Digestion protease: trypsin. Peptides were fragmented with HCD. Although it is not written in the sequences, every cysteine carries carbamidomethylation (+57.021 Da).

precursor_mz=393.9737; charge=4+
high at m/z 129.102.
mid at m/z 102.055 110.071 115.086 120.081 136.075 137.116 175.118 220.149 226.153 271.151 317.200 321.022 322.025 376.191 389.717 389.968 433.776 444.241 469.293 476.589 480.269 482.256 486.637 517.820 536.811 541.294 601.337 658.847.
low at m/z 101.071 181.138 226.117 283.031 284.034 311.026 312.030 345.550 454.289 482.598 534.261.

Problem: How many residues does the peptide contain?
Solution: Its length is 13 residues.

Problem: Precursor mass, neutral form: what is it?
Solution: 1571.866 Da; that is (m/z − 1.00728) times 4.

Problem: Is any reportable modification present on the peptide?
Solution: No modification to report.

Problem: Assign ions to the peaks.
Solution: 175.12 -> y1, 376.19 -> y3, 480.27 -> y8^2+, 536.81 -> y9^2+, 601.34 -> y10^2+, 658.85 -> y11^2+, 129.10 -> b2^2+, 271.15 -> y2-H2O, 389.72 -> parent-NH3^4+, 102.06 -> immonium E, 389.97 -> parent-NH3^4+ M+1

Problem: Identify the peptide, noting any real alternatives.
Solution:
1) KKDELERVAKSNR - secure